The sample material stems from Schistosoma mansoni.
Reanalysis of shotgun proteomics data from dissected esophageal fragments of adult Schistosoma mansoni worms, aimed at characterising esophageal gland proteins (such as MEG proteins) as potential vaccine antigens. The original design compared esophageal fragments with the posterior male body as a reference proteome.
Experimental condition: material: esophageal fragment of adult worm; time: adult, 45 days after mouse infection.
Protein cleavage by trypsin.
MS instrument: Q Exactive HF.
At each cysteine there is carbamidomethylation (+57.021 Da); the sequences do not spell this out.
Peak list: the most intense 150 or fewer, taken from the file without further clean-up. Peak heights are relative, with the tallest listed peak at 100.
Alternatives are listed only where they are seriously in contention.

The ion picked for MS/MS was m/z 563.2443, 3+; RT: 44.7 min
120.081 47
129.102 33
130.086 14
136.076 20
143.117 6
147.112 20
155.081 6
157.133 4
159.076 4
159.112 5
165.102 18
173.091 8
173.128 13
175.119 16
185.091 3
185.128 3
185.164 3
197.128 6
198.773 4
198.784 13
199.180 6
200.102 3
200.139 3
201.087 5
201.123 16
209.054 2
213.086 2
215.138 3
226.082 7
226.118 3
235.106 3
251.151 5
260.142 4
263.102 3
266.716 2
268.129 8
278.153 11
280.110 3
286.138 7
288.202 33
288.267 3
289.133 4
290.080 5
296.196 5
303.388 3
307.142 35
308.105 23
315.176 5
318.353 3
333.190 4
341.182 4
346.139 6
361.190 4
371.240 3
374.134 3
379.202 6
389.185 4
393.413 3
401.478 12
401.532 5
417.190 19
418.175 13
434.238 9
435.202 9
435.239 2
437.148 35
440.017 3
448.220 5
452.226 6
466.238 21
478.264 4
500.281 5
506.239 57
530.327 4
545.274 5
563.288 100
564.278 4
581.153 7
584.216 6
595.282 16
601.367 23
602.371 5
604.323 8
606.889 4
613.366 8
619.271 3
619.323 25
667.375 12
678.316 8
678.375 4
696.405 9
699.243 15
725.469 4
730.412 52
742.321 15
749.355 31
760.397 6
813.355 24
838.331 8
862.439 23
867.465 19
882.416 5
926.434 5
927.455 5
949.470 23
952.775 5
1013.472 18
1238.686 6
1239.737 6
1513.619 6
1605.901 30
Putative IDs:
1) FCEFDQNQLAQCK (0.99)
Modified residues: only the fixed ones | Molecular formula: C71H106N20O24S2 | Theoretical neutral mass: 1686.7130 Da | Precursor error: -1.2 ppm | Matched intensity: 28% | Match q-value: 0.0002
Peak assignments:
Imm-F	120.081
y1-H2O	129.102
y1-NH3	130.086
y1	147.112
a2	280.110
y2-H2O	289.133
y2	307.142
b2	308.105
y3-H2O	417.190
y3-NH3	418.175
y3	435.202
b3	437.148
y4	506.239
b4	584.216
y5	619.323
b5	699.243
Likely also present: ISLAM[Oxidation]ESFGR, charge 2, m/z 563.78; its peaks: y1 175.119, b2 201.123, y4 466.238, y5 595.282, y6 742.321, y7 813.355, y8 926.434, y9 1013.472